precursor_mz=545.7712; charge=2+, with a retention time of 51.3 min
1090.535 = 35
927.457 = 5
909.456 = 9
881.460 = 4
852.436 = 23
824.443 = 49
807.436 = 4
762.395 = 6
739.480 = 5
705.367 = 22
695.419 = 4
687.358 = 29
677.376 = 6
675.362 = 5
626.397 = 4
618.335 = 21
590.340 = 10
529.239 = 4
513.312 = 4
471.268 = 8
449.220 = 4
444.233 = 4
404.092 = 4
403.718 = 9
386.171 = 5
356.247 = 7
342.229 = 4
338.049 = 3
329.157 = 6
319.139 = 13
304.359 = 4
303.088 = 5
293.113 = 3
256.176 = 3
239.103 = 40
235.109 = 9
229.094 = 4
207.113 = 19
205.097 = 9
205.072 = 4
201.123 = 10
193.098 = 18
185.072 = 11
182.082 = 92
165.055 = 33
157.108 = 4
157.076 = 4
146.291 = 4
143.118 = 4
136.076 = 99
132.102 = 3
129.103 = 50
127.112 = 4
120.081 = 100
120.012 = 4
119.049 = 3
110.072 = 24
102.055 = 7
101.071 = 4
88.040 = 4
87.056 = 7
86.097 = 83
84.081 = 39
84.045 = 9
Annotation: y1 at 182.08, y2 at 239.10, y3 at 386.17, b4 at 471.27, b5 at 618.34, b6 at 705.37, b7 at 852.44, b8 at 909.46, b6-H2O at 687.36, a5 at 590.34, a6 at 677.38, a7 at 824.44, a8 at 881.46, precursor at 1090.54, int. FG at 205.10, int. FS-CO at 207.11, int. FS at 235.11, imm E-H2O at 84.05, imm K-NH3 at 84.08, imm E at 102.06, imm F at 120.08, imm Y at 136.08
Match: RGKEFSFGY (confidence 99%)
Theoretical neutral mass: 1089.5243 Da
Share of listed intensity explained: 62%
Cleavages seen: 5 of 8
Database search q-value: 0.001
Protein: Coiled-coil domain-containing protein 174 (CCDC174, Q6PII3)
Protein's organism: Homo sapiens
Observed mass: 1089.528 Da

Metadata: The sample was taken from Homo sapiens. Sample conditions: extract: MHC class I immunoprecipitated peptides. Keep in mind that nobody digested this sample with a protease before measuring it. The data come from orbitrap.